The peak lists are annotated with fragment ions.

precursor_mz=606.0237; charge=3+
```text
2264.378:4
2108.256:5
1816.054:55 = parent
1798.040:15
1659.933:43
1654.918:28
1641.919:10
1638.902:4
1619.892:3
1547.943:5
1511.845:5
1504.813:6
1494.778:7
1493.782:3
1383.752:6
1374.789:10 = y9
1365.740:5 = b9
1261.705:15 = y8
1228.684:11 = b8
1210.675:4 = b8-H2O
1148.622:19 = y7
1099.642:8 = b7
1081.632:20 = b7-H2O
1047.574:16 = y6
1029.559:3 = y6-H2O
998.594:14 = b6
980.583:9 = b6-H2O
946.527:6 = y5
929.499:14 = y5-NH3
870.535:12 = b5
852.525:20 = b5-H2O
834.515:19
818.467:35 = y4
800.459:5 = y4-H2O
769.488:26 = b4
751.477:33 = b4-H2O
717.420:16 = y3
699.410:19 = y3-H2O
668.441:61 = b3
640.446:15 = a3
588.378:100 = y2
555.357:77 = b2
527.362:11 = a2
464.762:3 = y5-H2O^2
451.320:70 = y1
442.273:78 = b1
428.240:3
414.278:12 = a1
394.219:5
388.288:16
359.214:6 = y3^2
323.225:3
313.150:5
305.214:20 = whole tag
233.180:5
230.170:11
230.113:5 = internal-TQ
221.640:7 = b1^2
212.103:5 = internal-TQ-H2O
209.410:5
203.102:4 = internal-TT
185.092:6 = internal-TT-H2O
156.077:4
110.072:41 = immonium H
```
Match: (tmtpro)-HIITTQTEHK(tmtpro)
Probability: 99%
Chemical formula: C68[13C]14H136N18[15N]4O23
Precursor error: -0.4 ppm
Matched intensity: 80%
Backbone bonds with an ion: 9 of 9
Protein: Cysteine desulfurase (NFS1, A0A9F2WFV5)
Position in protein: 133-142
Organism: Python bivittatus
Order not shown by the fragments: none

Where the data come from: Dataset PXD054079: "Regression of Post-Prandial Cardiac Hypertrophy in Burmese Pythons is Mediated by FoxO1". organism=Python bivittatus. Sample conditions: material: heart ventricle tissue; mixed: pooled feeding timepoints (TMT multiplex). Proteins were subjected to digestion with trypsin. Analysis was carried out on Q Exactive HF-X. Where isotope peaks gave a fragment's charge, it was converted to its singly charged m/z.